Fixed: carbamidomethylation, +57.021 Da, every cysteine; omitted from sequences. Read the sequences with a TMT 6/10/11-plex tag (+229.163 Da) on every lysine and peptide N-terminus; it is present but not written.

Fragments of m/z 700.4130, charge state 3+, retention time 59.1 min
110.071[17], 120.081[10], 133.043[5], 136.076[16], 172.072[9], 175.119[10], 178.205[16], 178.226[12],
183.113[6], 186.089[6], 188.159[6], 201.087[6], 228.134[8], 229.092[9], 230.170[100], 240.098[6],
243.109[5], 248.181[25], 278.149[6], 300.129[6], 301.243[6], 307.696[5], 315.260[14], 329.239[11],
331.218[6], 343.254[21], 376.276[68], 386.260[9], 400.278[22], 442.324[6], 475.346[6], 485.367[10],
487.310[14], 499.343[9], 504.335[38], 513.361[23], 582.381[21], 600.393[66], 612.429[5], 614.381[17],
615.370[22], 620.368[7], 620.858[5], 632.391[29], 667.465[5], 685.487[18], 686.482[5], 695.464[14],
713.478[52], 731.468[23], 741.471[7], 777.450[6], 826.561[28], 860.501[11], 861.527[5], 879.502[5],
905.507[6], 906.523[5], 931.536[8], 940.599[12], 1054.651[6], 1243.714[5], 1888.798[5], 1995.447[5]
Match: LGISILNGGNAEVQQK
Reliability: confident
Mods: only the fixed ones
Formula: C86[13C]8H161N23[15N]2O28
Matched intensity: 70%
Source protein: Ryanodine receptor 1 (Ryr1, E9PZQ0)
Precursor neutral mass: 2098.217 Da
Order not shown by the fragments: none
Identified fragments: 172.072 is int NG; 186.089 is int NA; 201.087 is int AE; 228.134 is int LN; 229.092 is int NGG; 230.170 is intact tag; 243.109 is int GNA; 300.129 is int GGNA; 315.260 is a1; 343.254 is b1; 376.276 is y1; 400.278 is b2; 485.367 is a3; 487.310 is y2-NH3; 504.335 is y2; 513.361 is b3; 582.381 is b4-H2O; 600.393 is b4; 614.381 is y3-H2O; 615.370 is y3-NH3; 632.391 is y3; 695.464 is b5-H2O; 713.478 is b5; 731.468 is y4; 826.561 is b6; 860.501 is y5; 931.536 is y6; 940.599 is b7; 1054.651 is b9

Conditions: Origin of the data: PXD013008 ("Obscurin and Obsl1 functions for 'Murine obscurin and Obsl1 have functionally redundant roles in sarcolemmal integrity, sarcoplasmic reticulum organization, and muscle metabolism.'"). Source organism: Mus musculus. Conditions of this sample: run type: fraction series; material: soleus muscle. The protease used was trypsin. For these measurements the instrument was LTQ Orbitrap Elite and fragmentation was done by HCD.